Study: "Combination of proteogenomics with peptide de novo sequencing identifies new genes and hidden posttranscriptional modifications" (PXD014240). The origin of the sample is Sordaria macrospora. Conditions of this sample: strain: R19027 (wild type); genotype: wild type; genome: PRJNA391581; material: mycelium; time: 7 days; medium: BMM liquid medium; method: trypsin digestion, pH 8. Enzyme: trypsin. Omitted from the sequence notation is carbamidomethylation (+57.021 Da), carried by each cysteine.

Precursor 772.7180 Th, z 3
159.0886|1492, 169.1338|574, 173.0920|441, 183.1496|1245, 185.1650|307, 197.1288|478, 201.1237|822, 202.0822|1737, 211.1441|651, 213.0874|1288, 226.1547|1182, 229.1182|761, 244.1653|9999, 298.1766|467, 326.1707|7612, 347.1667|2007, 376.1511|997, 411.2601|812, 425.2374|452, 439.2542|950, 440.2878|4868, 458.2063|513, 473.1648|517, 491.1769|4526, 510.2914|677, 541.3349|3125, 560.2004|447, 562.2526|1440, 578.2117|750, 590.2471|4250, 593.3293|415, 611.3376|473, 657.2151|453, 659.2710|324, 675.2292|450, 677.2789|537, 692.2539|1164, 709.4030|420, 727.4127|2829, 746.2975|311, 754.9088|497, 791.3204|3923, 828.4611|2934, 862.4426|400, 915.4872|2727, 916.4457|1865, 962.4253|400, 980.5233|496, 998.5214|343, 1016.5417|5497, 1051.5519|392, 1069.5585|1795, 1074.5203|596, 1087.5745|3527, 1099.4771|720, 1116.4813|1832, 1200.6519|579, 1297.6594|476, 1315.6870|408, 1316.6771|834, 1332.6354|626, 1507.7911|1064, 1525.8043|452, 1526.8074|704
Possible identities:
* NSPDYDVPIDIATSTWTPVPK	confident, 99%
Modifications: none
Formula: C105H158N24O35
Calculated mass: 2315.1321 Da
Precursor error: +0.0 ppm
Share of listed intensity explained: 80%
Bond coverage: 13 of 20
Species: Sordaria macrospora
Order not shown by the fragments: N1-S2, P3-D6, P8-I9, P18-V19, P20-K21
Peak annotations:
159.0886|1492 <n/a>, 169.1338|574 <internal VP-CO>, 173.0920|441 <internal AT>, 183.1496|1245 <internal PI-CO>, 185.1650|307 <n/a>, 197.1288|478 <internal VP>, 201.1237|822 <internal ID-CO>, 202.0822|1737 <b2>, 211.1441|651 <internal PI>, 213.0874|1288 <internal PD>, 226.1547|1182 <y2-H2O>, 229.1182|761 <internal ID>, 244.1653|9999 <y2>, 298.1766|467 <internal TPV>, 326.1707|7612 <internal PID>, 347.1667|2007 <n/a>, 376.1511|997 <internal PDY>, 411.2601|812 <n/a>, 425.2374|452 <internal DVPI>, 439.2542|950 <internal PIDI>, 440.2878|4868 <y4>, 458.2063|513 <n/a>, 473.1648|517 <n/a>, 491.1769|4526 <internal PDYD>, 510.2914|677 <internal PIDIA>, 541.3349|3125 <y5>, 560.2004|447 <b5-NH3>, 562.2526|1440 <n/a>, 578.2117|750 <n/a>, 590.2471|4250 <internal PDYDV>, 593.3293|415 <n/a>, 611.3376|473 <internal PIDIAT>, 657.2151|453 <n/a>, 659.2710|324 <n/a>, 675.2292|450 <b6-NH3>, 677.2789|537 <n/a>, 692.2539|1164 <b6>, 709.4030|420 <y6-H2O>, 727.4127|2829 <y6>, 746.2975|311 <n/a>, 754.9088|497 <y14-NH3^2>, 791.3204|3923 <b7>, 828.4611|2934 <y7>, 862.4426|400 <n/a>, 915.4872|2727 <y8>, 916.4457|1865 <n/a>, 962.4253|400 <n/a>, 980.5233|496 <n/a>, 998.5214|343 <y9-H2O>, 1016.5417|5497 <y9>, 1051.5519|392 <n/a>, 1069.5585|1795 <y10-H2O>, 1074.5203|596 <n/a>, 1087.5745|3527 <y10>, 1099.4771|720 <n/a>, 1116.4813|1832 <b10>, 1200.6519|579 <y11>, 1297.6594|476 <n/a>, 1315.6870|408 <y12>, 1316.6771|834 <n/a>, 1332.6354|626 <n/a>, 1507.7911|1064 <n/a>, 1525.8043|452 <n/a>, 1526.8074|704 <n/a>